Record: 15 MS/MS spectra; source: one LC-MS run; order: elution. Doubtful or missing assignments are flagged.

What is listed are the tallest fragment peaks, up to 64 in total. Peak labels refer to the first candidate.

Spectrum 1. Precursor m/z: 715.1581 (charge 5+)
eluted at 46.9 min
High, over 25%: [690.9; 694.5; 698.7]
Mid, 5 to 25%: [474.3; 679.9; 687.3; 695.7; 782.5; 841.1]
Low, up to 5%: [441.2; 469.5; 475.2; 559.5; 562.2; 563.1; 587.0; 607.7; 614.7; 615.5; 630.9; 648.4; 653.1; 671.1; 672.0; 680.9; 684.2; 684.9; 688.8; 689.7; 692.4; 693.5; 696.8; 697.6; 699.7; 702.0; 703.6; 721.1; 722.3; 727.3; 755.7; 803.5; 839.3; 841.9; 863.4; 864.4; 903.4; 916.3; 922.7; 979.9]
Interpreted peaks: none
Best candidate: none found

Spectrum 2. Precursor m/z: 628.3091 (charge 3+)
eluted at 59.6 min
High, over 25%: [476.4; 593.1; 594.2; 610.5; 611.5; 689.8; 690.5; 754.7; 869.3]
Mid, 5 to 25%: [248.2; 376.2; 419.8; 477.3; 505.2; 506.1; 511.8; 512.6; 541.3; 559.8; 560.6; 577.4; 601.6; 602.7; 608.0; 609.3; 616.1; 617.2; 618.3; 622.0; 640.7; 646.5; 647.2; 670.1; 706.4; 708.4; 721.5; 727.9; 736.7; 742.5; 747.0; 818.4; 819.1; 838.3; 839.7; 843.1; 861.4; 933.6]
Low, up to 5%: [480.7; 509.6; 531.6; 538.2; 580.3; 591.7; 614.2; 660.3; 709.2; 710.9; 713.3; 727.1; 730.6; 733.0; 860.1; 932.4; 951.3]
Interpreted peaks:
| m/z | ion |
|---|---|
| 248.2 | y2 |
| 376.2 | y3 |
| 505.2 | y4 |
| 618.3 | y5 |
| 861.4 | y7 |
| 932.4 | y8 |
| 580.3 | b5 |
| 838.3 | b7 |
| 476.4 | b8^2 |
| 511.8 | b9^2 |
| 689.8 | b12^2 |
| 754.7 | b13^2 |
| 818.4 | b14^2 |
| 869.3 | b15^2 |
| 506.1 | y4 13C |
Best candidate: (+57.02)-HSQAVEELADQLEQTK, probability 65%; H(+57.02)SQAVEELADQLEQTK, probability 10%

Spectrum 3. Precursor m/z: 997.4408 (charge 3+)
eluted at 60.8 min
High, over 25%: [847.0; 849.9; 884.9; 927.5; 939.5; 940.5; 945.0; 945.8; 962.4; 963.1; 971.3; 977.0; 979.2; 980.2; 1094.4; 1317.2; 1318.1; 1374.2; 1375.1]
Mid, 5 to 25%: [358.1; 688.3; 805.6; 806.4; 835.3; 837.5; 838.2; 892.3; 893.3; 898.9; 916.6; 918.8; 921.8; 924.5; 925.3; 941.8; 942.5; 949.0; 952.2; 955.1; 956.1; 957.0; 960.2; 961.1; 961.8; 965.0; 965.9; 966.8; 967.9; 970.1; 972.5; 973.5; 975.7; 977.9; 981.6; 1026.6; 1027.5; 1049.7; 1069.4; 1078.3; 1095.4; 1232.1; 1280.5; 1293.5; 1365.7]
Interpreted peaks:
| m/z | ion |
|---|---|
| 358.1 | y3 |
| 688.3 | y6 |
| 835.3 | y7 |
| 892.3 | y8 |
| 979.2 | y9 |
| 1094.4 | y10 |
| 1280.5 | y11 |
| 898.9 | y16^2 |
| 977.0 | y17^2 |
| 1026.6 | y18^2 |
| 916.6 | y23^3 |
| 1293.5 | b10 |
| 949.0 | b15^2 |
| 1049.7 | b17^2 |
| 1078.3 | b18^2 |
| 1232.1 | b20^2 |
| 1317.2 | b22^2 |
| 847.0 | b14-18^2 |
| 1069.4 | b18-18^2 |
| 1374.2 | y23^2 or b23^2 |
| 1095.4 | y10 13C |
Best candidate: (+57.02)-ADQC(+57.02)YEDVRVSQTTWDSGFC(+57.02)AVNPK, probability 15%; ADQC(+57.02)YE(+57.02)DVRVSQTTWDSGFC(+57.02)AVNPK, probability 15%; AD(+57.02)QC(+57.02)YEDVRVSQTTWDSGFC(+57.02)AVNPK, probability 15%; ADQC(+57.02)YED(+57.02)VRVSQTTWDSGFC(+57.02)AVNPK, probability 10%

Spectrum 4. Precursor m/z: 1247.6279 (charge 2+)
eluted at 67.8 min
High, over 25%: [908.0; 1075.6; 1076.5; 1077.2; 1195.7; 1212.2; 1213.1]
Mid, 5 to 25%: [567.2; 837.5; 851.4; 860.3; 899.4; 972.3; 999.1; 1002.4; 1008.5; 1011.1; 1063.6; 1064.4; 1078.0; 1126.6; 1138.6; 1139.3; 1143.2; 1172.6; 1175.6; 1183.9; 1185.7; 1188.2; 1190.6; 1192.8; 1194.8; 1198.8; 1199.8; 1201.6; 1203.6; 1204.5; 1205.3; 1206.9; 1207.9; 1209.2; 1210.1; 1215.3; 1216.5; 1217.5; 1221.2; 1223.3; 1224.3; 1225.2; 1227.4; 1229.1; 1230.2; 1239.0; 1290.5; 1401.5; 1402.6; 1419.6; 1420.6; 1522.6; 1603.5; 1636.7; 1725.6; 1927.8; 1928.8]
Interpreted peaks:
| m/z | ion |
|---|---|
| 567.2 | y5 |
| 1063.6 | y9 |
| 1192.8 | y10 |
| 1522.6 | y13 |
| 1011.1 | y18^2 |
| 1075.6 | y19^2 |
| 972.3 | b9 |
| 851.4 | b15^2 |
| 1927.8 | b17 |
| 1064.4 | y9 13C |
| 1928.8 | b17 13C |
Best candidate: (+57.02)-SVTEQGAELSNEERNLLSVAYK, probability 35%

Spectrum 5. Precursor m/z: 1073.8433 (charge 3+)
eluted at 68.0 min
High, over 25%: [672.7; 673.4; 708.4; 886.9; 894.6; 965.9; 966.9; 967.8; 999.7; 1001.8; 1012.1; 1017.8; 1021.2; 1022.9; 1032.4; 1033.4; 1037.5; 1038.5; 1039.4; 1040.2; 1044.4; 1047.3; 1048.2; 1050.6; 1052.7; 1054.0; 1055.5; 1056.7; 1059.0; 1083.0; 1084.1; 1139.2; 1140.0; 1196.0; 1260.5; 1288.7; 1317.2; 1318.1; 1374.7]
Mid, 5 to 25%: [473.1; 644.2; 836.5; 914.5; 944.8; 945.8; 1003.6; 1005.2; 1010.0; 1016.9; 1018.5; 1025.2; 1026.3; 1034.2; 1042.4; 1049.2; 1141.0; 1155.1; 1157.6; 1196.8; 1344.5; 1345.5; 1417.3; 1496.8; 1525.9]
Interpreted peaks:
| m/z | ion |
|---|---|
| 473.1 | y4 |
| 1344.5 | y11 |
| 708.4 | y12^2 |
| 836.5 | y14^2 |
| 886.9 | y15^2 |
| 966.9 | y16^2 |
| 1032.4 | y17^2 |
| 1083.0 | y18^2 |
| 1140.0 | y19^2 |
| 1196.0 | y20^2 |
| 1260.5 | y21^2 |
| 1417.3 | y24^2 |
| 1055.5 | b10 |
| 1037.5 | b10-18 |
| 914.5 | a9 |
| 1056.7 | b10 13C |
| 1345.5 | y11 13C |
Best candidate: AVTDSINQLITMC(+57.02)TQQAPGQKE(+57.02)C(+57.02)DNALR, probability 15%; AVTDSINQLITMC(+57.02)TQQAPGQKEC(+57.02)D(+57.02)NALR, probability 10%; AVTDSINQLITMC(+57.02)TQQAPGQK(+57.02)EC(+57.02)DNALR, probability 10%

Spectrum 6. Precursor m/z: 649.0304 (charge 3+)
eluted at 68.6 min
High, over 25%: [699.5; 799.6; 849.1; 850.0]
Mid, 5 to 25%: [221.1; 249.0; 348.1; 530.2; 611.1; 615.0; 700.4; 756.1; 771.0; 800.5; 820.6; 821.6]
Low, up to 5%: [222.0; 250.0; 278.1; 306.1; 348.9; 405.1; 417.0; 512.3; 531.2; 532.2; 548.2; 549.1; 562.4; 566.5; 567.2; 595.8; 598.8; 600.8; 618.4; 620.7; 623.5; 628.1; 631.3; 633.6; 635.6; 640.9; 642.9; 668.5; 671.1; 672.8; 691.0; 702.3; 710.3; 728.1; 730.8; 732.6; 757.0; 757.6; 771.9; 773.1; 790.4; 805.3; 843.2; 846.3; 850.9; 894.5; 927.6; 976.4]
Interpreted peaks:
| m/z | ion |
|---|---|
| 532.2 | y4 |
| 699.5 | y13^2 |
| 756.1 | y14^2 |
| 799.6 | y15^2 |
| 849.1 | y16^2 |
| 249.0 | b2 |
| 348.1 | b3 |
| 548.2 | b5 |
| 530.2 | b5-18 |
| 221.1 | a2 |
| 531.2 | b5-18 13C |
Best candidate: TFVSITPAEVGVLVGKD(+57.02)R, probability 30%; TFVSITPAEVGVLVGK(+57.02)DR, probability 25%; TFVSITPAE(+57.02)VGVLVGKDR, probability 15%

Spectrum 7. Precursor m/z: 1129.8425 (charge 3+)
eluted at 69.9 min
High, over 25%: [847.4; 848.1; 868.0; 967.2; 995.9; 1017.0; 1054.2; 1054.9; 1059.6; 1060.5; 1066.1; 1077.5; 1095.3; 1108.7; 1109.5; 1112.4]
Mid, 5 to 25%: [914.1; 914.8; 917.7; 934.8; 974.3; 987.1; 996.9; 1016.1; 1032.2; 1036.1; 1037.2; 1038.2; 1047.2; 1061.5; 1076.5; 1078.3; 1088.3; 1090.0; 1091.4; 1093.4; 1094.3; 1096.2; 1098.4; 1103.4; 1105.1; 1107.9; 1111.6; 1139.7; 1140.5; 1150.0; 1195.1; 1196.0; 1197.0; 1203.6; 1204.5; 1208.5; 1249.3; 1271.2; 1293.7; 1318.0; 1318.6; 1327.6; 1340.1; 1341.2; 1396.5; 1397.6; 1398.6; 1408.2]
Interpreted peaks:
| m/z | ion |
|---|---|
| 1396.5 | y15 |
| 1139.7 | y23^2 |
| 1203.6 | y24^2 |
| 1397.6 | y27^2 |
| 1109.5 | b9 |
| 995.9 | b17^2 |
| 1091.4 | b9-18 |
Best candidate: ESESC(+57.02)DC(+57.02)LQGFQIVHSLGGGTGSGMGTLLM(+15.99)NK with an M+1 precursor, probability 25%

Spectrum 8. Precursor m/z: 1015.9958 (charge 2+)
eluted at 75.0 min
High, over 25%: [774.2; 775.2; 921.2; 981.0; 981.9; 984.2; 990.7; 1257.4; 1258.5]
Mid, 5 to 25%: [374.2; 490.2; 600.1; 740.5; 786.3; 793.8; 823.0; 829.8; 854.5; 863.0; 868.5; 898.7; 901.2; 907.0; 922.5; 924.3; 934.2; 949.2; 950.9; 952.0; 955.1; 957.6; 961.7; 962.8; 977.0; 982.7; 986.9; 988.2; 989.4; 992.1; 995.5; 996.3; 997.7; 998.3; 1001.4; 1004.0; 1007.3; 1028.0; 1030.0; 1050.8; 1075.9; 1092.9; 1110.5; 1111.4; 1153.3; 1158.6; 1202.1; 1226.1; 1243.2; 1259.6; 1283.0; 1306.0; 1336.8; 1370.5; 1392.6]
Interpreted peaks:
| m/z | ion |
|---|---|
| 374.2 | y4 |
| 774.2 | y8 |
| 921.2 | y9 |
| 1110.5 | b9 |
| 1257.4 | b10 |
| 1336.8 | b11-18 |
| 775.2 | y8 13C |
| 1111.4 | b9 13C |
Best candidate: (+57.02)-FLLDHQGELFPSTDAQGV, probability 30%

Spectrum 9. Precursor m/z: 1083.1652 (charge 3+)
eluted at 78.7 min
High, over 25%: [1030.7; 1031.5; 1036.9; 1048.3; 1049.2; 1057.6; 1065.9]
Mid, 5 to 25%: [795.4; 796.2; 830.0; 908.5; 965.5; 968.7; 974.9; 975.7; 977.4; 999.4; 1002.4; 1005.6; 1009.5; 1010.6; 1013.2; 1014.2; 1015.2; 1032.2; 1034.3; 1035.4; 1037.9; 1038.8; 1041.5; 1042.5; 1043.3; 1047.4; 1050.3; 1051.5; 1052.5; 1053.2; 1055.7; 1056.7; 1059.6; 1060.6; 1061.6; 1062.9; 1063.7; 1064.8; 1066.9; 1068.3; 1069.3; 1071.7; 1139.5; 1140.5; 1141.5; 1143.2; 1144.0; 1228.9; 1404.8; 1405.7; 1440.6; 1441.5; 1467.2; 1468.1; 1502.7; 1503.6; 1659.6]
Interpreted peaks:
| m/z | ion |
|---|---|
| 908.5 | y8 |
| 1068.3 | y9 |
| 1139.5 | y10 |
| 830.0 | y14^2 |
| 1002.4 | y17^2 |
| 1404.8 | y24^2 |
| 1440.6 | y25^2 |
| 1030.7 | y27^3 |
| 795.4 | b14^2 |
| 1005.6 | b17^2 |
| 1467.2 | b25^2 |
| 1502.7 | b26^2 |
| 1051.5 | y9-17 |
| 1052.5 | y9-17 13C |
| 1069.3 | y9 13C |
| 1140.5 | y10 13C |
Best candidate: (+57.02)-TPLAGQQFTSRDDDPYC(+57.02)VAC(+57.02)FGELFAPK, probability 25%

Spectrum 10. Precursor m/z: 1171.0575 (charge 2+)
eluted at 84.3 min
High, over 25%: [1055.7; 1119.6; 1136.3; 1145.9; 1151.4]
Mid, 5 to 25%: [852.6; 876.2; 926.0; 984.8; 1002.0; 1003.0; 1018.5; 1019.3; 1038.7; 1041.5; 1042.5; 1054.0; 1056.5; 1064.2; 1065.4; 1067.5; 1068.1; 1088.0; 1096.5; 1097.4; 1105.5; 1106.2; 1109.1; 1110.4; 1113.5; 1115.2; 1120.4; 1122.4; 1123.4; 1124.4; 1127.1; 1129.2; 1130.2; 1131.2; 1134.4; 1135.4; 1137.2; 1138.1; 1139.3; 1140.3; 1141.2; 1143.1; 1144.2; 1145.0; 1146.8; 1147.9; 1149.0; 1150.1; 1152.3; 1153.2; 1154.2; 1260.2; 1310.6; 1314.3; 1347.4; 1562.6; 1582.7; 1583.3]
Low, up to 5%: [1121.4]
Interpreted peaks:
| m/z | ion |
|---|---|
| 876.2 | y7 |
| 1105.5 | y9 |
Best candidate: EENVGLHQTLDQTLNELN(+0.98)C(+57.02)I, probability 15%; EENVGLHQTLDQTLN(+0.98)ELNC(+57.02)I, probability 10%; EEN(+0.98)VGLHQTLDQTLNELNC(+57.02)I, probability 5%; EENVGLHQ(+0.98)TLDQTLNELNC(+57.02)I, probability 5%

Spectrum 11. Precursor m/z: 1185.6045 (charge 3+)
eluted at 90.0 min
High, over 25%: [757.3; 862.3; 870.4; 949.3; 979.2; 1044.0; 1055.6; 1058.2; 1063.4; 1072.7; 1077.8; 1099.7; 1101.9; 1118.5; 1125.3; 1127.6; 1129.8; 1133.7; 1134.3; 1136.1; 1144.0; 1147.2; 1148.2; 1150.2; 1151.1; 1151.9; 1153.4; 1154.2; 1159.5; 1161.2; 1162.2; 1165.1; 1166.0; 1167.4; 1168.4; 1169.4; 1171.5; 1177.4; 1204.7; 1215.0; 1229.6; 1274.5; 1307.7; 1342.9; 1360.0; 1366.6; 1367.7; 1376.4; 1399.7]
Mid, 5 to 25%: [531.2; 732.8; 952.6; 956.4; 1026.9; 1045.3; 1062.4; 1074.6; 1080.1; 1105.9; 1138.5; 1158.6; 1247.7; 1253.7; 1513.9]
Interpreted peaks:
| m/z | ion |
|---|---|
| 531.2 | y4 |
| 757.3 | y6 |
| 870.4 | y7 |
| 1366.6 | y13 |
| 949.3 | y18^2 |
| 1063.4 | y20^2 |
| 1144.0 | b20^2 |
| 1215.0 | b22^2 |
| 1399.7 | b26^2 |
| 952.6 | y8-17 |
| 1127.6 | y10 or y21^2 |
| 1204.7 | y23^2 or b10 |
| 1367.7 | y13 13C |
Best candidate: (+57.02)-DVLFLKDC(+57.02)VGPEVENAC(+57.02)ANPAAGTVILLENLR, probability 30%

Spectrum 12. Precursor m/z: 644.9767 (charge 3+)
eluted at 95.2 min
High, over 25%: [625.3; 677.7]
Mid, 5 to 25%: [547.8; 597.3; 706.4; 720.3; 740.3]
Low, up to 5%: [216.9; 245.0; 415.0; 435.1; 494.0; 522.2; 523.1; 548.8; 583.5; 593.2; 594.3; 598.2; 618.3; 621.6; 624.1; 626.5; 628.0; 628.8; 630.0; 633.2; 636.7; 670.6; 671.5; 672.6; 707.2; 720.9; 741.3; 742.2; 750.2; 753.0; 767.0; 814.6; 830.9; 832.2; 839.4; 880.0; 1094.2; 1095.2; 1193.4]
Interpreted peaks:
| m/z | ion |
|---|---|
| 435.1 | y3 |
| 522.2 | y4 |
| 593.2 | y5 |
| 740.3 | y6 |
| 547.8 | b9^2 |
| 1193.4 | b10 |
| 597.3 | b10^2 |
| 670.6 | b11^2 |
| 706.4 | b12^2 |
| 880.0 | b15^2 |
| 741.3 | y6 13C |
Best candidate: (+57.02)-FGVEQDVDM(+15.99)VFASFIR, probability 35%

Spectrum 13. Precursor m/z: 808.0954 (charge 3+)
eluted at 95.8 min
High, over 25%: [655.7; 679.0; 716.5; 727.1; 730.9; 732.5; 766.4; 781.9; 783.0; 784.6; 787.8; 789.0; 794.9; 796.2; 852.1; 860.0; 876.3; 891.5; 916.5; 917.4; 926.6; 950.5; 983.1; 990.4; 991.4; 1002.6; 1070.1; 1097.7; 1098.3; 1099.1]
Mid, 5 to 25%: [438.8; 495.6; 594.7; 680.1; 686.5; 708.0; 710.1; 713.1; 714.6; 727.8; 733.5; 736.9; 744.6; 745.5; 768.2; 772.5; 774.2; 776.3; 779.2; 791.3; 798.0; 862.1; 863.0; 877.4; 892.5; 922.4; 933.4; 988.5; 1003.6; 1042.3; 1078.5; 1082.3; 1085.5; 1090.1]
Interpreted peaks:
| m/z | ion |
|---|---|
| 933.4 | y8 |
| 772.5 | b7 |
| 990.4 | b9 |
| 710.1 | b13^2 |
| 745.5 | b14^2 |
| 1082.3 | b20^2 |
| 891.5 | b17-18^2 |
Best candidate: (+57.02)-GAVPYVQAFDSLLANPVAEYLK, probability 15%; GAVPYVQAFDSLLANPVAE(+57.02)YLK, probability 10%

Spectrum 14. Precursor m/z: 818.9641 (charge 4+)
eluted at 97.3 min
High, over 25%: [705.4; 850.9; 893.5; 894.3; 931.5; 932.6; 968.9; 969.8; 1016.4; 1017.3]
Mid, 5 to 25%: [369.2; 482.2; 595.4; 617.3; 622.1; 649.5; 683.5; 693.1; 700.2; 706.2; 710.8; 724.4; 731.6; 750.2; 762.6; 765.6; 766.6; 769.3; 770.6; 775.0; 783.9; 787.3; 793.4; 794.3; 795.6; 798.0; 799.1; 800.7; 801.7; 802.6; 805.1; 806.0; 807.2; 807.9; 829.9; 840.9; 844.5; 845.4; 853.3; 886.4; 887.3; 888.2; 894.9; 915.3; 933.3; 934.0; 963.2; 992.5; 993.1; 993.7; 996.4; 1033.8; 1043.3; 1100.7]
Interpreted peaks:
| m/z | ion |
|---|---|
| 617.3 | y5 |
| 787.3 | y7 |
| 844.5 | y8 |
| 622.1 | y18^3 |
| 750.2 | y22^3 |
| 850.9 | y25^3 |
| 893.5 | y26^3 |
| 968.9 | y28^3 |
| 1016.4 | y30^3 |
| 369.2 | b4 |
| 482.2 | b5 |
| 595.4 | b6 |
| 724.4 | b7 |
| 705.4 | b14^2 |
| 853.3 | b26^3 |
| 1033.8 | b31^3 |
| 769.3 | y23^3 or y7-18 |
| 915.3 | y9 or b28^3 |
| 845.4 | y8 13C |
Best candidate: LLAALLEDEGGNGRPLLQAAK(+57.02)GLAGAVSELLR, probability 50%; LLAALLEDE(+57.02)GGNGRPLLQAAKGLAGAVSELLR, probability 5%; LLAALLED(+57.02)EGGNGRPLLQAAKGLAGAVSELLR, probability 5%

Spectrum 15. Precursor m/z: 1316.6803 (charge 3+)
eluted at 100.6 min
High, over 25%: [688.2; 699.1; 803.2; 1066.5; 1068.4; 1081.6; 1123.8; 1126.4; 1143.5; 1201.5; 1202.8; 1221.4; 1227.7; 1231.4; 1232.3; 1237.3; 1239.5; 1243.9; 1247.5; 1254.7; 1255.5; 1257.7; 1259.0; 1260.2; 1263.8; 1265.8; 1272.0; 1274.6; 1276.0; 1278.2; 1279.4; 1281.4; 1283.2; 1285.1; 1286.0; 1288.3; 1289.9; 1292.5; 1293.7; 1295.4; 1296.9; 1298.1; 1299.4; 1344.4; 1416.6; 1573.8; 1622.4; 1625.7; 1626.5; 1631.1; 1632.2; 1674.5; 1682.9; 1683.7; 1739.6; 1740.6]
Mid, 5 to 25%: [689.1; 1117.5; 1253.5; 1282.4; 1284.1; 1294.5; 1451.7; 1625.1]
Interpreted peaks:
| m/z | ion |
|---|---|
| 688.2 | y6 |
| 803.2 | y7 |
| 1117.5 | y10 |
| 1344.4 | y12 |
| 1081.6 | y19^2 |
| 1625.7 | y29^2 |
| 1682.9 | y30^2 |
| 1739.6 | y31^2 |
| 699.1 | b7 |
| 1123.8 | b11 |
| 1416.6 | b26^2 |
| 1573.8 | b29^2 |
| 1631.1 | b30^2 |
| 1237.3 | b23-18^2 |
| 1231.4 | y22^2 or y11 |
| 689.1 | y6 13C |
Best candidate: SLGNVIDPLDVIH(+57.02)GVSLQGLYDQLLNSNLDPSEVEK, probability 15%; SLGNVIDPLD(+57.02)VIHGVSLQGLYDQLLNSNLDPSEVEK, probability 10%

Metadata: The protein sample was treated with trypsin for digestion. Fragmentation type: CID. Low-resolution MS/MS; allow 0.5 m/z on fragment masses.